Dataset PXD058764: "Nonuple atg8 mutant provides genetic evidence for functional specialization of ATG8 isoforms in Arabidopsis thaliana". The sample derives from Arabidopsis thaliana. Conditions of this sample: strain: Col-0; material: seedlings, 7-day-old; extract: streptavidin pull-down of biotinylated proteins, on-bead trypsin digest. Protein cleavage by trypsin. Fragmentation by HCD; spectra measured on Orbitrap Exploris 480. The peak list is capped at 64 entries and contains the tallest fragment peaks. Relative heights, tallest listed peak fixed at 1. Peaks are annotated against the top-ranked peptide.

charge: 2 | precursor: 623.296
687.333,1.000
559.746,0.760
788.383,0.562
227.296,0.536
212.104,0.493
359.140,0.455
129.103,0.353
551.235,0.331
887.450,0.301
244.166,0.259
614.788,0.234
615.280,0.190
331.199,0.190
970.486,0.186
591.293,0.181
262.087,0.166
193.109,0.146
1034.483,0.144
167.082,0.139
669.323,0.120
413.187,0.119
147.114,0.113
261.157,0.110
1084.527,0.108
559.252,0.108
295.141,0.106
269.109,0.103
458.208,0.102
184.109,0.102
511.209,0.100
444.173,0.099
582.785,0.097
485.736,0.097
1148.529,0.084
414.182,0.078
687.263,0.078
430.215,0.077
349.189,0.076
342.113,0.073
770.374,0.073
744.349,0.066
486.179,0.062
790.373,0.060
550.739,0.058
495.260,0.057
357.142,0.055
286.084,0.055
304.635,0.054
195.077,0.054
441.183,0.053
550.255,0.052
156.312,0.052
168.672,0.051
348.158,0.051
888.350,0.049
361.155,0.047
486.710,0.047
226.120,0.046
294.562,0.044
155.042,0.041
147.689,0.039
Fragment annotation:
129.103 → y1-18
147.114 → y1
184.109 → a2
195.077 → b2-17
212.104 → b2
244.166 → y2
262.087 → internal NM(ox)
295.141 → b3-64
331.199 → y3
342.113 → b3-17
348.158 → internal M(ox)VT
357.142 → internal PGSD
359.140 → b3
361.155 → internal NM(ox)V
430.215 → a4
441.183 → b4-17
444.173 → internal PGSDS
458.208 → b4
495.260 → b5-64
559.252 → b5
591.293 → p-64^2+
614.788 → p-17^2+
669.323 → y7-18
687.333 → y7
770.374 → y8-18
788.383 → y8
887.450 → y9
970.486 → y10-64
1034.483 → y10
1084.527 → y11-64
1148.529 → y11
Peptide: PNM(ox)VTPGSDSPK (0.90)
Modified residues: oxidation on M3; Backbone bonds with an ion: 8 of 11